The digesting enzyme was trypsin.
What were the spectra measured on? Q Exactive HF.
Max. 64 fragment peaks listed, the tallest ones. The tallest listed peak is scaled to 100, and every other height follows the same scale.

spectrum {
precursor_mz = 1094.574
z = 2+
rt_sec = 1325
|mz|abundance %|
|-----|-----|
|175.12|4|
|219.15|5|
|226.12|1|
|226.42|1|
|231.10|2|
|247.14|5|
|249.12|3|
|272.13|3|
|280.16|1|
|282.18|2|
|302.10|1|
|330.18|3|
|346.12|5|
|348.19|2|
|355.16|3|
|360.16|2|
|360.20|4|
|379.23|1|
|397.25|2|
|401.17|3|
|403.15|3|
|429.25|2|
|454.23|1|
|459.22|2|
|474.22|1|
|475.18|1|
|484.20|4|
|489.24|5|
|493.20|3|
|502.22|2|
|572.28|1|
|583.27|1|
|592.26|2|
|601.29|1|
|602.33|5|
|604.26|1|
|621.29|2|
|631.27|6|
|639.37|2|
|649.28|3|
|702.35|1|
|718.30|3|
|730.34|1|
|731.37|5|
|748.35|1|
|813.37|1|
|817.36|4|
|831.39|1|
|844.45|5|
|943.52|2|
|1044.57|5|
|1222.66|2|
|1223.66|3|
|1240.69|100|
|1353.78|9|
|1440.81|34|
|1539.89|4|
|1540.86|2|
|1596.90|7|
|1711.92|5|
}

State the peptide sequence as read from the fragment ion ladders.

The precursor is at m/z 1094.574, its charge is 2+, and its neutral mass is 2187.133 Da.

From a start of water plus a proton (19.018), the y ions read from the C-terminal end:
y1 175.12: +156.10 = R
y3 360.20: +185.08 = a gap (could be A + N, or G + Q, in either order)
y4 489.24: +129.04 = E
y5 602.33: +113.09 = L/I
y6 731.37: +129.04 = E
y7 844.45: +113.08 = L/I
y8 943.52: +99.07 = V
y9 1044.57: +101.05 = T
y11 1240.69: +196.12 = a gap (could be P + V, in either order)
y12 1353.78: +113.09 = L/I
y13 1440.81: +87.03 = S
y14 1539.89: +99.08 = V
y15 1596.90: +57.01 = G
y16 1711.92: +115.02 = D
Taking the last y ion from MH+ leaves 476.22 = a stretch of undetermined residues

b series, N-terminal end first, starting from the mass of a proton (1.007):
b2 247.14: +246.13 = a gap (could be F + V, in either order)
b3 348.19: +101.05 = T
b5 592.26: +244.07 = a gap (could be D + E, or M(+15.99) + P, in either order)
b6 649.28: +57.02 = G
b7 748.35: +99.07 = V

The complement of y 1711.92 lies 129.04 from b 348.19: E

Together the steps give {246.13}TEDGVSL{196.12}TVLELE{185.08}R, with each open stretch written as its mass. L is written for L/I.

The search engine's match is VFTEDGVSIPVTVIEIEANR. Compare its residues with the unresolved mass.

The gap of 246.13 is VF, calculated 246.137.
The gap of 196.12 is PV, calculated 196.121.
The gap of 185.08 is AN, calculated 185.080.
Whole peptide: calculated 2187.142 Da, measured 2187.133.

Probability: 99%
Interpreted peaks: y11 at 1240.69; y13 at 1440.81; y12 at 1353.78; y15 at 1596.90; b6-H2O at 631.27; a2 at 219.15; y9 at 1044.57; internal-TED at 346.12; y5 at 602.33; y16 at 1711.92; y4 at 489.24; y6 at 731.37; b2 at 247.14; y7 at 844.45; y3 at 360.20; y1 at 175.12; y14 at 1539.89; b6 at 649.28; internal-DGV at 272.13; internal-FTED at 493.20; internal-TEDG at 403.15; internal-EDGV at 401.17; b3-H2O at 330.18; y11-NH3 at 1223.66; internal-FT at 249.12; internal-TE at 231.10; y8 at 943.52; a6 at 621.29; internal-VSIP at 397.25; b3 at 348.19; internal-PVTVIE at 639.37; b5 at 592.26; b4-H2O at 459.22; b7 at 748.35; internal-EDG at 302.10; b7-H2O at 730.34